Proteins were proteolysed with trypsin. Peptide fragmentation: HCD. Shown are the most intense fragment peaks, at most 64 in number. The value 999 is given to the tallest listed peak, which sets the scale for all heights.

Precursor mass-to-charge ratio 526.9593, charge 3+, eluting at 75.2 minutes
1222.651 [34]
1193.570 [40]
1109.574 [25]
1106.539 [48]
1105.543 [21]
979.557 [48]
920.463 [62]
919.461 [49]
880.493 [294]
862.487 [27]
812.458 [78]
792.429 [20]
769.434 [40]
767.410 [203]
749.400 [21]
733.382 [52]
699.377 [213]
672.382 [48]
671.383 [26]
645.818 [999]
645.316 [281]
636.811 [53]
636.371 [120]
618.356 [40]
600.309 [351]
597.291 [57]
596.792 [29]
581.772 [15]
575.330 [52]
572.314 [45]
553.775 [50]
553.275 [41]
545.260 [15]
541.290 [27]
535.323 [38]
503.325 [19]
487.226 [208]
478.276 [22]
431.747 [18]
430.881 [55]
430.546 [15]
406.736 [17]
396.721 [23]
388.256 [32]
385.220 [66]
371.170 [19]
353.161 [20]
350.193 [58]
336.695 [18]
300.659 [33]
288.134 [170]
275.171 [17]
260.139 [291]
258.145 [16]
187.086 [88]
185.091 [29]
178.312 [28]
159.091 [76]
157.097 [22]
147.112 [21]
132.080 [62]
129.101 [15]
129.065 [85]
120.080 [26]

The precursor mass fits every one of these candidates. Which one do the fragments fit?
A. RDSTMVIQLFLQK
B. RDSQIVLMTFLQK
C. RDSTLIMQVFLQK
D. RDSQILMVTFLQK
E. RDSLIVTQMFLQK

Choice B (RDSQIVLMTFLQK).

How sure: 99%
Labelled peaks: {"y1": 147.112, "y2": 275.171, "y3": 388.256, "y4": 535.323, "y5": 636.371, "y6": 767.410, "y7": 880.493, "y8": 979.557, "b4": 487.226, "b5": 600.309, "b5++": 300.659, "b6": 699.377, "b6++": 350.193, "b7": 812.458, "b7++": 406.736, "y1-H2O": 129.101, "y2-NH3": 258.145, "y5-H2O": 618.356, "y6-H2O": 749.400, "y7-H2O": 862.487, "y7-H2O++": 431.747, "a5": 572.314, "a6": 671.383, "F immonium": 120.080}